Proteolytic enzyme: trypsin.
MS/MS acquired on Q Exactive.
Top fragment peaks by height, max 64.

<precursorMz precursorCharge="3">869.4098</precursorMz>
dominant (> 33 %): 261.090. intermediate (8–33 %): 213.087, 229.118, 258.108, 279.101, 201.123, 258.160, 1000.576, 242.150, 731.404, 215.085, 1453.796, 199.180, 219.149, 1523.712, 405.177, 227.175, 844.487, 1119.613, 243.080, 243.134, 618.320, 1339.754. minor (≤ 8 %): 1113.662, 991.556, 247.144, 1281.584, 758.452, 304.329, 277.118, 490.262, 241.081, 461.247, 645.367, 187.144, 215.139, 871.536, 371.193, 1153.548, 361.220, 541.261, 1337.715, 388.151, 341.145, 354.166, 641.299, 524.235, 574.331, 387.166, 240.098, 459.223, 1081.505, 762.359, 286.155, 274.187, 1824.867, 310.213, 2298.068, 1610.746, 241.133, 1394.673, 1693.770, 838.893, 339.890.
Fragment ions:
y_2-H2O: 261.090
y_2: 279.101
int(LQE): 371.193
int(QEF-H2O): 387.166
int(QEF): 405.177
b_9^2+: 541.261
b_11^2+: 641.299
b_13^2+: 762.359
b_9: 1081.505
b_11: 1281.584
b_12: 1394.673
b_13: 1523.712
b_14: 1610.746
b_15-H2O: 1693.770
b_16: 1824.867
Suggested sequence: IKVEHC[+57.0215]NAEAELESTLQEFVEM (90%)
Molecular formula: C111H176N28O40S2; Mass error: +1.4 ppm; Bond coverage: 7 of 21; Observed mass: 2605.208 Da; Order taken from the database: I1-E9, A10-E11, T15-L16, Q17-V20, E21-M22